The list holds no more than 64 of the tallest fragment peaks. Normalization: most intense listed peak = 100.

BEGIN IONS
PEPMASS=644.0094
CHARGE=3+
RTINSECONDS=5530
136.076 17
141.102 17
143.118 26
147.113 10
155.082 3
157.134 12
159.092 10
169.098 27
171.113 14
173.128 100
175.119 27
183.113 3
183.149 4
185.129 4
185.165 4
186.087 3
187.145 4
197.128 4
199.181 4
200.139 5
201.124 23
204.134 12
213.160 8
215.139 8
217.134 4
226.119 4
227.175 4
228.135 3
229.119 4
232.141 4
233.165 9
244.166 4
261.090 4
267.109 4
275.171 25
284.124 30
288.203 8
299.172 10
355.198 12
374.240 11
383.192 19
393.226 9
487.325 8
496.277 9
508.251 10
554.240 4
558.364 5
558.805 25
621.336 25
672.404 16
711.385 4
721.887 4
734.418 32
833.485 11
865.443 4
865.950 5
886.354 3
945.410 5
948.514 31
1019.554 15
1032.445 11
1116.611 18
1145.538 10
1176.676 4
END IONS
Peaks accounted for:
m/z 136.076: imm(Y)
m/z 147.113: y1
m/z 173.128: a2
m/z 183.113: b2-18
m/z 201.124: b2
m/z 204.134: y2
m/z 228.135: int. VAG
m/z 244.166: y5^2
m/z 275.171: y3
m/z 299.172: int. LNA
m/z 374.240: y4
m/z 487.325: y5
m/z 558.364: y6
m/z 672.404: y7
m/z 721.887: y13^2
m/z 865.443: y16^2
m/z 865.950: y16^2 iso1
m/z 1032.445: b9
m/z 1145.538: b10
m/z 1176.676: y11
Possible identities:
1) TVGMVHEYDLLNALVAGK [very strong, 99%]
Molecular formula: C86H140N22O26S; Calculated monoisotopic mass: 1929.0030 Da; Precursor error: +1.8 ppm; Backbone bonds with an ion: 12 of 17; Precursor neutral mass: 1929.006 Da

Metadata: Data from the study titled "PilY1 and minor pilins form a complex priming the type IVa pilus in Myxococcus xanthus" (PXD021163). This sample is of Myxococcus xanthus DK 1622 origin. Experimental condition: strain: DK1622 derivative. Protease: trypsin. Data acquired on Q Exactive.